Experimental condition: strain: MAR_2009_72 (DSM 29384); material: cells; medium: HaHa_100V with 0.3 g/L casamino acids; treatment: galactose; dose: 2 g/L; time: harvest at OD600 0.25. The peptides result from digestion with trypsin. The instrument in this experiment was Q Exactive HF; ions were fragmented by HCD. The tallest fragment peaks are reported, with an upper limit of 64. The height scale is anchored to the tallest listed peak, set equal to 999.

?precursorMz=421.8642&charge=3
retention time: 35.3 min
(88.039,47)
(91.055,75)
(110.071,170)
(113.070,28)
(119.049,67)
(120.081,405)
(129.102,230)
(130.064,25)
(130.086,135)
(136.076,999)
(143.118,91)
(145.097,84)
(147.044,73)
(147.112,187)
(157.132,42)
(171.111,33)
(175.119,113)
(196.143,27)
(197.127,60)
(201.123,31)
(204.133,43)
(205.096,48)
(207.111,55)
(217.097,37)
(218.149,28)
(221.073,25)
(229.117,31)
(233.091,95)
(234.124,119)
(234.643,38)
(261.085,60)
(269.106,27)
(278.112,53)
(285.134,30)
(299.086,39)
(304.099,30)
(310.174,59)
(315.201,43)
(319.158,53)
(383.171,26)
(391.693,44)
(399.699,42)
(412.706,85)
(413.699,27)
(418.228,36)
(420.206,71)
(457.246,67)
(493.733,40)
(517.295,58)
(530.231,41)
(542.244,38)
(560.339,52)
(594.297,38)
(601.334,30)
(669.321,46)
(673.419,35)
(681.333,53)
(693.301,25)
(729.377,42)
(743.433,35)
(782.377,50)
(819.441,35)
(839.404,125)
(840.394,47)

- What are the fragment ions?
  110.071 H immonium, 120.081 F immonium, 129.102 y(1)-18, 130.086 y(1)-17, 136.076 Y immonium, 147.112 y(1), 205.096 internal FG, 261.085 b(2)-17, 278.112 b(2), 285.134 internal HF, 310.174 y(2), 391.693 y(6)^2, 420.206 y(7)^2, 457.246 y(3), 493.733 y(8)^2, 542.244 y(9)-17^2, 594.297 y(4), 681.333 y(5), 782.377 y(6), 839.404 y(7)

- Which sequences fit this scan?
  YNFGTSHFYK (0.99)

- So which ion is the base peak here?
  The annotation at m/z 136.076 is Y immonium, which stands for the immonium ion of tyrosine.

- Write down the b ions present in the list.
  b2.

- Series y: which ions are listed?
  y1, y2, y3, y4, y5, y6, y7 and y8.